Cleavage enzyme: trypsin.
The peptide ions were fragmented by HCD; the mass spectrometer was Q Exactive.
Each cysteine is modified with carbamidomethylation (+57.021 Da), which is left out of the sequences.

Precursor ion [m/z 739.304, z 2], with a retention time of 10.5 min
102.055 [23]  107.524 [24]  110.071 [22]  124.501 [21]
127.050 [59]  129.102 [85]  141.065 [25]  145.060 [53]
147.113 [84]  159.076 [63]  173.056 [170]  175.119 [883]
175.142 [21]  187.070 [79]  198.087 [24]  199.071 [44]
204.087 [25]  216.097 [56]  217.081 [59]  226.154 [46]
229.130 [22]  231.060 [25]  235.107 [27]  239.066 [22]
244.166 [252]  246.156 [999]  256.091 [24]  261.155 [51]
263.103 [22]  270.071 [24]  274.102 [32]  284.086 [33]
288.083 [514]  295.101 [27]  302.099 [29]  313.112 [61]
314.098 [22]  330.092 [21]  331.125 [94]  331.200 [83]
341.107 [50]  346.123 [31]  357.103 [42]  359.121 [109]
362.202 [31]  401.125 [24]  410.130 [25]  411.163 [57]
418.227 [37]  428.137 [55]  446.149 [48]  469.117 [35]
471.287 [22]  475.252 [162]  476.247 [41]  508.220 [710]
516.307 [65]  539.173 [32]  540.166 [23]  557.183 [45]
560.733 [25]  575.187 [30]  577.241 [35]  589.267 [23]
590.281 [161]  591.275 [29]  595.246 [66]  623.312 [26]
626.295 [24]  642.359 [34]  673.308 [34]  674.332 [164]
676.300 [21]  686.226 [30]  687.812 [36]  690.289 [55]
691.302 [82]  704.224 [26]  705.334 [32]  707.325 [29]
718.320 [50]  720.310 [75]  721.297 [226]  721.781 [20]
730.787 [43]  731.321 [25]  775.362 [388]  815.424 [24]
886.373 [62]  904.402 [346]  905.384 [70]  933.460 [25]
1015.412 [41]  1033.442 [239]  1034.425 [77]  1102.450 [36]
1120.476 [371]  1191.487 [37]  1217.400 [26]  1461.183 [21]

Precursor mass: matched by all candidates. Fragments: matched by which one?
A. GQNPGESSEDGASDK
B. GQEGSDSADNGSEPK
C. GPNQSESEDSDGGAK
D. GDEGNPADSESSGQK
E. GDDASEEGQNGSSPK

E - GDDASEEGQNGSSPK.

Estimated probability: 0.99
Labelled peaks:
102.055 imm E
129.102 y1-H2O
145.060 a2
147.113 y1
173.056 b2
226.154 y2-H2O
244.166 y2
256.091 internal DAS-H2O
270.071 b3-H2O
274.102 internal DAS
288.083 b3
302.099 internal DDA
331.125 a4
331.200 y3
341.107 b4-H2O
346.123 internal SEE
359.121 b4
418.227 y4
428.137 b5-H2O
446.149 b5
475.252 y5
508.220 y10-NH3++
557.183 b6-H2O
575.187 b6
686.226 b7-H2O
730.787 precursor-NH3++